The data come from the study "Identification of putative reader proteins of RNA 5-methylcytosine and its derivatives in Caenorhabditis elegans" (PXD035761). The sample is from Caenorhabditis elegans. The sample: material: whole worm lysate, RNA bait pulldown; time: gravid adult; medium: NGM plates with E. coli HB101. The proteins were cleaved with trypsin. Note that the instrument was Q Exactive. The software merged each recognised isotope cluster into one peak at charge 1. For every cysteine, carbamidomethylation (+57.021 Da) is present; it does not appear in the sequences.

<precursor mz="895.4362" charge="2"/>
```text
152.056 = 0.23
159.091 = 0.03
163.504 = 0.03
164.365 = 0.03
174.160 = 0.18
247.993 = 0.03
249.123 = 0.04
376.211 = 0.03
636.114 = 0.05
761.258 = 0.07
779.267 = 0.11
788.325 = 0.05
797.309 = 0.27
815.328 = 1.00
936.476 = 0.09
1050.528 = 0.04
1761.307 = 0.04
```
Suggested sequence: TFSSFAVNPIDTFDTK (prob. 60%)
Neutral mass: 1788.858 Da
Fragment ions:
936.476  y8
1050.528  y9
249.123  b2